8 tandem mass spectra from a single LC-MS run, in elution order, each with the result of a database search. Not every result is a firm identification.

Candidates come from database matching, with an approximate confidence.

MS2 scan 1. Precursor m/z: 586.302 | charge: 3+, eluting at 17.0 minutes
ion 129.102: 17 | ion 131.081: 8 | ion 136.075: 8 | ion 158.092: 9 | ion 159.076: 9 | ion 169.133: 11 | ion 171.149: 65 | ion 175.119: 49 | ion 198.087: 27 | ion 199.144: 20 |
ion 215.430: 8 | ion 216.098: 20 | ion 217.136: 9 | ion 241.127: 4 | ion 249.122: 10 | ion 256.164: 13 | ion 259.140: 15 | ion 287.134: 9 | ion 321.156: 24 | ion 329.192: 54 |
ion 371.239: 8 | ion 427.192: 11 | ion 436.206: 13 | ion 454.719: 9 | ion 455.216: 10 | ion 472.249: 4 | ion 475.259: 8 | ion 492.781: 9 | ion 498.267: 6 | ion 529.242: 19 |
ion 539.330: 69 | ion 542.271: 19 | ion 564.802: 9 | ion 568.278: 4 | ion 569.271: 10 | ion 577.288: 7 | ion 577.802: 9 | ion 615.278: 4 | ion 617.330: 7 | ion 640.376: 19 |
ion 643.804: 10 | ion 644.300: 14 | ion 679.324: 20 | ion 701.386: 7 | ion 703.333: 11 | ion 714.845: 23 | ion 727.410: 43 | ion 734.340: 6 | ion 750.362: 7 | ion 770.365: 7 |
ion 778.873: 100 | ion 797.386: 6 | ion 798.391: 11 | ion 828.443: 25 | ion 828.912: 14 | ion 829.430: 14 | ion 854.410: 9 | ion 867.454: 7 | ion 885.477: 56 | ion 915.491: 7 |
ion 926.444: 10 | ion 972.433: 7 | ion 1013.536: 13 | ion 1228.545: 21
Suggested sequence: unknown

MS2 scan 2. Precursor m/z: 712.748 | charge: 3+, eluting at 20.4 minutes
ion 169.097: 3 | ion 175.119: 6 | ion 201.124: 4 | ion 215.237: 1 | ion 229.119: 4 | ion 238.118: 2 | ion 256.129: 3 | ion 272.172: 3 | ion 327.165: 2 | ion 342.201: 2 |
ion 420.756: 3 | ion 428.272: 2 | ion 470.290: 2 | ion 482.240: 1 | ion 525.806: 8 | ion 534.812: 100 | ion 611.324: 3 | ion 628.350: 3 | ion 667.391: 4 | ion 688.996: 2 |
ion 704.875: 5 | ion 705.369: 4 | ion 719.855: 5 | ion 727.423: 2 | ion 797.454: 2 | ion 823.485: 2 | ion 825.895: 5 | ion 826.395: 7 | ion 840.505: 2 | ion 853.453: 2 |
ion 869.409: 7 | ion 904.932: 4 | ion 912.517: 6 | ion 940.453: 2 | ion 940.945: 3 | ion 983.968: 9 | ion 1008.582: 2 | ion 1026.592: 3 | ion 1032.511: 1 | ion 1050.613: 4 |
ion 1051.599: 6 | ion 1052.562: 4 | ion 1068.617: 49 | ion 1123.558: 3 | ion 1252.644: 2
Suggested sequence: no confident match
Some peaks fit a peptide that may have been co-isolated: APSAASPDGERAGDADQPAPVR/3 at m/z 712.34, with b2 169.097, y1 175.119, b3 256.129, b4 327.165, y6 667.391, y8 853.453, y12 1252.644

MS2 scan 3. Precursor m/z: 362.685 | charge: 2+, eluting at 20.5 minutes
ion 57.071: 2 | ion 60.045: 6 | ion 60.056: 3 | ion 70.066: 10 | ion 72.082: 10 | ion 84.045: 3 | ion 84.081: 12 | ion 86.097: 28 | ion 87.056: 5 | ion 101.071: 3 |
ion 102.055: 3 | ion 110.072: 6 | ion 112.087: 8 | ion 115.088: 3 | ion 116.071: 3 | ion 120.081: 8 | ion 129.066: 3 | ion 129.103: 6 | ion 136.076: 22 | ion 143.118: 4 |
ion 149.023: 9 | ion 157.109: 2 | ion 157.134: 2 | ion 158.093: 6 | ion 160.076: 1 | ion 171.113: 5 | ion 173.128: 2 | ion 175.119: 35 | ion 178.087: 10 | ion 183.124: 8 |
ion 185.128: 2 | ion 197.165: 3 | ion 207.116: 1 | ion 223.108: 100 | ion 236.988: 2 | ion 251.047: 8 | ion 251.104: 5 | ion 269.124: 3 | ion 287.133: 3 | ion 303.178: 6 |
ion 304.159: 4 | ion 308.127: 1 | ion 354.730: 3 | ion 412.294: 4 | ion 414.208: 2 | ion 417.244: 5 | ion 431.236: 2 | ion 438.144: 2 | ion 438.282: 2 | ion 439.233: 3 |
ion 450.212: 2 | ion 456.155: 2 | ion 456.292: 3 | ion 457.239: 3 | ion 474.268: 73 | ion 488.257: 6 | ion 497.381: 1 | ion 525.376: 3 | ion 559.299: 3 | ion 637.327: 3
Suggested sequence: TAYAGNK (less likely)
Assigned peaks:
ion 57.071: 2 "n/a" | ion 60.045: 6 "n/a" | ion 60.056: 3 "n/a" | ion 70.066: 10 "n/a" | ion 72.082: 10 "n/a" | ion 84.045: 3 "n/a" | ion 84.081: 12 "immonium K-NH3" | ion 86.097: 28 "n/a" | ion 87.056: 5 "immonium N" | ion 101.071: 3 "n/a" |
ion 102.055: 3 "n/a" | ion 110.072: 6 "n/a" | ion 112.087: 8 "n/a" | ion 115.088: 3 "n/a" | ion 116.071: 3 "n/a" | ion 120.081: 8 "n/a" | ion 129.066: 3 "n/a" | ion 129.103: 6 "y1-H2O" | ion 136.076: 22 "immonium Y" | ion 143.118: 4 "n/a" |
ion 149.023: 9 "n/a" | ion 157.109: 2 "n/a" | ion 157.134: 2 "n/a" | ion 158.093: 6 "n/a" | ion 160.076: 1 "n/a" | ion 171.113: 5 "n/a" | ion 173.128: 2 "n/a" | ion 175.119: 35 "n/a" | ion 178.087: 10 "n/a" | ion 183.124: 8 "n/a" |
ion 185.128: 2 "n/a" | ion 197.165: 3 "n/a" | ion 207.116: 1 "n/a" | ion 223.108: 100 "n/a" | ion 236.988: 2 "n/a" | ion 251.047: 8 "n/a" | ion 251.104: 5 "n/a" | ion 269.124: 3 "n/a" | ion 287.133: 3 "n/a" | ion 303.178: 6 "n/a" |
ion 304.159: 4 "n/a" | ion 308.127: 1 "n/a" | ion 354.730: 3 "n/a" | ion 412.294: 4 "n/a" | ion 414.208: 2 "n/a" | ion 417.244: 5 "n/a" | ion 431.236: 2 "n/a" | ion 438.144: 2 "n/a" | ion 438.282: 2 "n/a" | ion 439.233: 3 "n/a" |
ion 450.212: 2 "n/a" | ion 456.155: 2 "n/a" | ion 456.292: 3 "n/a" | ion 457.239: 3 "n/a" | ion 474.268: 73 "n/a" | ion 488.257: 6 "n/a" | ion 497.381: 1 "n/a" | ion 525.376: 3 "n/a" | ion 559.299: 3 "n/a" | ion 637.327: 3 "n/a"

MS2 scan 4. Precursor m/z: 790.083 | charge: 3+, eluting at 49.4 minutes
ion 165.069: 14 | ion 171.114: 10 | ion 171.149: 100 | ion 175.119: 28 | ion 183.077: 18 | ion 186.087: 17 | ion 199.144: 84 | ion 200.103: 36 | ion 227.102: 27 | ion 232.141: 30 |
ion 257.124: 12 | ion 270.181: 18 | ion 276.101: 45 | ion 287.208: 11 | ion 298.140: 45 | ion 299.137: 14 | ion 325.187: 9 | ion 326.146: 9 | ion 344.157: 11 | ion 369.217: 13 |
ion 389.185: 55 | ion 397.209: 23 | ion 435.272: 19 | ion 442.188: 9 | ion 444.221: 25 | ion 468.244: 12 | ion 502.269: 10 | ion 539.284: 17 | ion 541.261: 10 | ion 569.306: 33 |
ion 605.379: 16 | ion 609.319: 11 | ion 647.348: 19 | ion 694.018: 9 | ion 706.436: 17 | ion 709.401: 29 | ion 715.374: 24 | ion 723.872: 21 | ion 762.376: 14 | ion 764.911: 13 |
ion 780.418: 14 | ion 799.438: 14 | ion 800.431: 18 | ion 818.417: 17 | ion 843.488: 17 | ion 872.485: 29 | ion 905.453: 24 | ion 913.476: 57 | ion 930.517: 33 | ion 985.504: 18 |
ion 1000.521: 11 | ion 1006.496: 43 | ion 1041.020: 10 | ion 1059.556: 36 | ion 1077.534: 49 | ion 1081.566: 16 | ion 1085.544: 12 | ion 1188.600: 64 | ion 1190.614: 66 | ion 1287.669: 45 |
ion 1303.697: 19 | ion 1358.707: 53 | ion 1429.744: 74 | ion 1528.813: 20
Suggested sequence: no reliable match

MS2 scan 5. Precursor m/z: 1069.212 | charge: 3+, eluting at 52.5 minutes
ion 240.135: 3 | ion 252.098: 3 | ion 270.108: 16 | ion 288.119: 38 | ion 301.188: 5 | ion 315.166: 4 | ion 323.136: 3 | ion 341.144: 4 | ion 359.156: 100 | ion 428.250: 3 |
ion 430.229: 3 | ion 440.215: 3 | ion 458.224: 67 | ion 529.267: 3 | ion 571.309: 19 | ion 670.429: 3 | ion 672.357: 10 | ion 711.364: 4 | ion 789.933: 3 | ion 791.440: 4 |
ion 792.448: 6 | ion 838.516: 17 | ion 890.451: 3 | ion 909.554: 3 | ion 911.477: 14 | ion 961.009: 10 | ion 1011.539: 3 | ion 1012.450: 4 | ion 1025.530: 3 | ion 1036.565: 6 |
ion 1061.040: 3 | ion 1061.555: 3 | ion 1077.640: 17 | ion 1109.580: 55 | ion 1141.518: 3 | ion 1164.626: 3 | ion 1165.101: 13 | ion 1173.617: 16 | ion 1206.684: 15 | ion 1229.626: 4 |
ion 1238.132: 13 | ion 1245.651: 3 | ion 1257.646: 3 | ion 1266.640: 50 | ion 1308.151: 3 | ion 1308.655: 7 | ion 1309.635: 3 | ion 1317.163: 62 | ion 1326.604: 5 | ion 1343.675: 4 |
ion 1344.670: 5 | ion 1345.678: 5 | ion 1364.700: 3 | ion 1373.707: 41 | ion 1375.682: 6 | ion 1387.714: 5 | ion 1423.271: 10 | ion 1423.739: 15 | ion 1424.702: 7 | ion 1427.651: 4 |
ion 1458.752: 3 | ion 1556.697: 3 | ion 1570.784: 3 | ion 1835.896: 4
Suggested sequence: no reliable match

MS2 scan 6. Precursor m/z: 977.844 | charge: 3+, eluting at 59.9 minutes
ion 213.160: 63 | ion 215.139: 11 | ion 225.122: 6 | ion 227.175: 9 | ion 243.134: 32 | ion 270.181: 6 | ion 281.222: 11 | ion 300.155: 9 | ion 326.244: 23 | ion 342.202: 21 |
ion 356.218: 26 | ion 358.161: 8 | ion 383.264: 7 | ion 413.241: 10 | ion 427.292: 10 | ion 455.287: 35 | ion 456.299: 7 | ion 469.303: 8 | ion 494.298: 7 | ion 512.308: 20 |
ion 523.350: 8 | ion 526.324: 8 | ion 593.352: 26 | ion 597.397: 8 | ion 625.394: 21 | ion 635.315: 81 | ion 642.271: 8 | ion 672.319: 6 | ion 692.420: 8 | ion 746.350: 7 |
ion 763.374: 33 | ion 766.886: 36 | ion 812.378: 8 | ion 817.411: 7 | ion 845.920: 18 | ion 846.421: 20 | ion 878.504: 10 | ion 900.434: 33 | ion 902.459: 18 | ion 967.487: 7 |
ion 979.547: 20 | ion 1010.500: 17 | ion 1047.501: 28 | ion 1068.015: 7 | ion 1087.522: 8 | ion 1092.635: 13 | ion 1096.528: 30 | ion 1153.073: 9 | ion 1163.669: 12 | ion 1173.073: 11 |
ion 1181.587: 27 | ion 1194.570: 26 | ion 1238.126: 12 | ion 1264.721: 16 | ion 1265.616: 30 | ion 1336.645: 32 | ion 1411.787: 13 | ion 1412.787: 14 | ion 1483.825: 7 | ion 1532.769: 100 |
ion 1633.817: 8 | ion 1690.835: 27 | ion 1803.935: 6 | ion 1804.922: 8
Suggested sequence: no peptide assigned
Some peaks fit a peptide that may have been co-isolated: ELDLAFTALTWVPLHAR/2 at m/z 977.03, with b2 243.134, b3 358.161, y5 593.352, y6 692.420, y7 878.504, y8 979.547, y9 1092.635, y10 1163.669, y11 1264.721, y12 1411.787

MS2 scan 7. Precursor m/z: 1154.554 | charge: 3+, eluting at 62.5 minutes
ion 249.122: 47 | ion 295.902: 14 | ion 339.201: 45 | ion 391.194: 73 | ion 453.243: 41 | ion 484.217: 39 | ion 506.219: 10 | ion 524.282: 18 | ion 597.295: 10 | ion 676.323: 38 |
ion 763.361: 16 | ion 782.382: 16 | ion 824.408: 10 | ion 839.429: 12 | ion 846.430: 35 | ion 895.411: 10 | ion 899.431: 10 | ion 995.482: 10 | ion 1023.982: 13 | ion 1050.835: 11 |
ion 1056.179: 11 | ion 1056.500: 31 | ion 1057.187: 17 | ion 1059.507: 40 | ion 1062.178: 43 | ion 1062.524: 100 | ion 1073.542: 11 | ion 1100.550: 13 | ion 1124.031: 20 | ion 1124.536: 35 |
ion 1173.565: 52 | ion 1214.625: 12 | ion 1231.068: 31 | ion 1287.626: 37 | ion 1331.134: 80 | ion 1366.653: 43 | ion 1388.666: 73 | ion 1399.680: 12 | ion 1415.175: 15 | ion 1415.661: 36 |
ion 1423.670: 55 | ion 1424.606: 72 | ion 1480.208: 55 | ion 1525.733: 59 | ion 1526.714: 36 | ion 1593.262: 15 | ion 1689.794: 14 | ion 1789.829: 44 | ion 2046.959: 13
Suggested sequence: not identified

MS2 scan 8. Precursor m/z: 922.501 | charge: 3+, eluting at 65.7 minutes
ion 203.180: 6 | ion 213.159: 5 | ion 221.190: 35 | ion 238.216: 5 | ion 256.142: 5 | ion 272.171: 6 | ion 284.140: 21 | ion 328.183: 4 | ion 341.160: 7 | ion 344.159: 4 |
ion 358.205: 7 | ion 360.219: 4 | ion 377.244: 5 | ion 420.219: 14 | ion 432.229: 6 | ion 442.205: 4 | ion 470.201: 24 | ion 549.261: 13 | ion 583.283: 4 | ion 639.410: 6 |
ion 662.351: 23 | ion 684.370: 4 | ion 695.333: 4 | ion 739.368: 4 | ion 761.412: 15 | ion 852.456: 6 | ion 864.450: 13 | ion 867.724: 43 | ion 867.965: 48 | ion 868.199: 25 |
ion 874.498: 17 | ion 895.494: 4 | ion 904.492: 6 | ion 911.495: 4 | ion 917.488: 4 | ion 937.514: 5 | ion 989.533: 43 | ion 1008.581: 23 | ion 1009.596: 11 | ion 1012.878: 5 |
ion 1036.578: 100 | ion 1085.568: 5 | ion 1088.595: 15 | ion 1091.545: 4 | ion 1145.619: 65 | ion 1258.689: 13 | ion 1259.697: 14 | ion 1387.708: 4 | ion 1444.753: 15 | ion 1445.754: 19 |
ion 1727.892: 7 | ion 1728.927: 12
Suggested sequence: unassigned
Some peaks fit a peptide that may have been co-isolated: VLAERDPAALPWGELGVDIVIESTGR/3 at m/z 921.83, with b2 213.159, y4 420.219, y5 549.261, y6 662.351, b6 684.370, y7 761.412, b8 852.456, y8 874.498, b10 1036.578, y10 1088.595, y11 1145.619, y16 1727.892

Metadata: This one is from Frankia alni ACN14a. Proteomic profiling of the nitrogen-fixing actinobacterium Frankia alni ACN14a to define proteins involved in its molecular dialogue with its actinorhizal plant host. Conditions of this sample: strain: ACN14a. Digestion was done with trypsin. For these measurements the instrument was Q Exactive.